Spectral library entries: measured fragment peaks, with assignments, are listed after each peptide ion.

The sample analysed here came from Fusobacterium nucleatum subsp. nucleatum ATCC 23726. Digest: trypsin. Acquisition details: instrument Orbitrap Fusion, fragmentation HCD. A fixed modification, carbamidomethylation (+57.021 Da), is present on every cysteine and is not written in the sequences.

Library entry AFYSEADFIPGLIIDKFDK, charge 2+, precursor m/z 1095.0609
(173.413, 99)
(173.450, 871)
(191.118, 231) = a2
(217.082, 88) = int SE
(219.113, 245) = b2
(233.094, 58) = int YS-H2O
(251.101, 98) = int YS
(262.144, 60) = y2
(268.166, 225) = int IPG
(270.111, 46) = int SEA-H2O
(288.122, 119) = int SEA
(303.125, 39)
(311.141, 43) = int FY
(334.143, 91) = int ADF
(353.257, 139)
(362.137, 96)
(373.178, 43)
(376.191, 55)
(380.157, 58)
(381.252, 248) = int IPGL
(382.177, 94) = b3
(385.139, 63)
(403.150, 118) = int SEAD
(409.206, 94) = y3
(417.180, 54)
(451.197, 107) = b4-H2O
(469.209, 39) = b4
(494.334, 140) = int PGLII
(506.220, 51)
(532.210, 85)
(537.304, 241) = y4
(566.218, 104)
(580.234, 62) = b5-H2O
(598.252, 52) = b5
(603.234, 50)
(609.366, 223) = int PGLIID
(652.332, 251) = y5
(669.294, 40) = b6
(695.273, 71)
(713.298, 46)
(734.338, 55)
(737.457, 175)
(765.408, 199) = y6
(766.386, 71)
(784.324, 100) = b7
(866.531, 112)
(867.521, 55)
(878.495, 119) = y7
(884.523, 93)
(885.551, 54)
(931.389, 64) = b8
(999.554, 172)
(1048.597, 78) = y9
(1049.615, 64)
(1128.629, 56) = y10-NH3
(1145.659, 1000) = y10
(1147.653, 243)
(1258.723, 108) = y11
(1259.738, 141)
(1260.714, 56)
(1405.804, 68) = y12
(1406.780, 42)
(1520.889, 75)
(1521.817, 69)
Posterior probability: 0.99

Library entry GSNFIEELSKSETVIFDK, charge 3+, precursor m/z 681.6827
(173.455, 302)
(184.072, 89) = int SN-H2O
(202.083, 105) = int SN
(215.140, 165) = int IE-CO
(216.136, 228) = int SK
(231.102, 89)
(233.166, 232) = int FI-CO
(234.124, 332)
(241.092, 151) = b3-H2O
(243.134, 190) = int IE
(244.132, 90) = y2-H2O
(259.100, 473) = b3
(261.162, 133) = int FI
(262.138, 497) = y2
(330.178, 112)
(361.153, 109)
(372.179, 299) = int IEE
(375.207, 88)
(378.180, 236) = a4
(399.195, 123)
(406.174, 230) = b4
(409.210, 716) = y3
(417.210, 219)
(456.229, 98)
(474.236, 300)
(519.251, 109) = b5
(522.293, 383) = y4
(533.793, 101) = y9++
(577.311, 119) = y10++
(603.312, 80)
(621.359, 128) = y5
(633.854, 133) = y11++
(676.854, 119)
(689.368, 87) = y12-H2O++
(698.372, 180) = y12++
(722.410, 232) = y6
(733.396, 82)
(745.406, 138)
(753.890, 194) = y13-H2O++
(754.392, 209) = y13-NH3++
(762.894, 525) = y13++
(764.422, 106)
(773.408, 82)
(781.927, 1000)
(819.431, 367) = y14++
(837.449, 102)
(846.446, 160)
(851.439, 135) = y7
(892.971, 196) = y15++
(902.988, 194)
(920.483, 105) = y8-H2O
(938.483, 559) = y8
(949.988, 93) = y16++
(950.524, 173)
(1003.494, 101)
(1021.566, 268)
(1066.567, 219) = y9
(1067.588, 101)
(1098.557, 81)
(1116.571, 104)
(1153.604, 419) = y10
(1266.691, 144) = y11
(1395.715, 98) = y12
(1525.783, 91)
Posterior probability: 0.99

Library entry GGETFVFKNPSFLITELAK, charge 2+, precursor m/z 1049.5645
(173.446, 1000)
(213.087, 113) = int ET-H2O
(218.150, 313) = y2
(231.098, 262) = int ET
(244.094, 191) = b3
(247.143, 106) = int FV
(249.124, 203) = int TF
(276.172, 237) = int FK
(327.130, 311) = b4-H2O
(331.236, 254) = y3
(332.163, 153) = int PSF
(344.182, 142) = int ITE
(345.144, 320) = b4
(346.142, 176)
(348.193, 129) = int TFV
(429.179, 196)
(445.245, 290) = int PSFL
(446.212, 261)
(447.191, 146)
(456.199, 97)
(460.277, 179) = y4
(464.215, 159) = a5
(474.202, 553) = b5-H2O
(492.213, 347) = b5
(528.254, 126)
(546.263, 108)
(558.331, 199) = int PSFLI
(559.300, 179)
(561.327, 451) = y5
(563.289, 189) = a6
(573.272, 241) = b6-H2O
(574.285, 151) = b11-NH3++
(591.285, 334) = b6
(639.293, 102)
(641.368, 102)
(656.325, 110) = b12++
(672.369, 139) = y12-NH3++
(674.410, 218) = y6
(712.872, 105) = b13++
(720.327, 117) = b7-H2O
(738.363, 124) = b7
(787.499, 133) = y7
(788.440, 167)
(789.432, 108)
(834.460, 156)
(884.468, 138) = b16++
(902.471, 126)
(962.471, 135) = b9-H2O
(963.475, 173) = b9-NH3
(980.481, 235) = b9
(1118.647, 925) = y10
(1120.620, 106)
(1232.688, 449) = y11
(1307.670, 116)
(1308.669, 123)
(1311.645, 125) = b12
(1360.784, 316) = y12
(1362.751, 104)
(1424.718, 181) = b13
(1425.686, 97)
(1507.858, 385) = y13
(1508.843, 336)
(1509.741, 112)
(1606.944, 124) = y14
Posterior probability: 0.99